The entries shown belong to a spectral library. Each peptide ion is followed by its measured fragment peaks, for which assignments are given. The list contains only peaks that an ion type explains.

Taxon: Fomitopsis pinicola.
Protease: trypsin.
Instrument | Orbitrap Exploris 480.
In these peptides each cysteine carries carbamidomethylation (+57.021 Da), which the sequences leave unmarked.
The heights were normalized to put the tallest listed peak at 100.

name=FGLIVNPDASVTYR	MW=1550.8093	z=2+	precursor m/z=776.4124
#M/Z | Height (%) | label
120.081 | 33 | F immonium
175.119 | 13 | y(1)
205.097 | 22 | b(2)
212.102 | 8 | internal NP
227.177 | 7 | internal LI
284.198 | 10 | internal GLI
318.181 | 61 | b(3)
454.725 | 9 | y(8)++
696.369 | 28 | y(6)
811.399 | 8 | y(7)
908.445 | 100 | y(8)
1005.460 | 13 | y(9)-NH3
1022.492 | 73 | y(9)
1121.557 | 71 | y(10)
1234.643 | 13 | y(11)
$$$$
Confidence in the match: very strong, 99%

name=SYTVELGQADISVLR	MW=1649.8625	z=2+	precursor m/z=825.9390
#M/Z | Height (%) | label
136.077 | 7 | Y immonium
173.129 | 9 | internal TV-CO
175.118 | 15 | y(1)
201.123 | 8 | internal TV
223.108 | 28 | a(2)
251.103 | 27 | b(2)
334.139 | 39 | b(3)-H2O
352.151 | 28 | b(3)
433.208 | 15 | b(4)-H2O
474.300 | 8 | y(4)
587.385 | 18 | y(5)
702.410 | 13 | y(6)
773.459 | 16 | y(7)
901.512 | 19 | y(8)
958.529 | 100 | y(9)
1071.611 | 46 | y(10)
1200.654 | 47 | y(11)
1299.751 | 13 | y(12)
1400.784 | 13 | y(13)
$$$$
Confidence in the match: very strong, 99%

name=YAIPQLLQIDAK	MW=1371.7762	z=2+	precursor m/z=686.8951
#M/Z | Height (%) | label
129.103 | 31 | y(1)-H2O
136.076 | 51 | Y immonium
207.113 | 47 | a(2)
218.150 | 23 | y(2)
235.107 | 100 | b(2)
339.203 | 31 | internal IPQ
446.265 | 15 | y(4)
452.290 | 16 | internal IPQL
504.800 | 14 | y(9)-NH3++
513.305 | 46 | y(9)++
800.496 | 23 | y(7)
928.551 | 16 | y(8)
1025.606 | 94 | y(9)
$$$$
Confidence in the match: very strong, 99%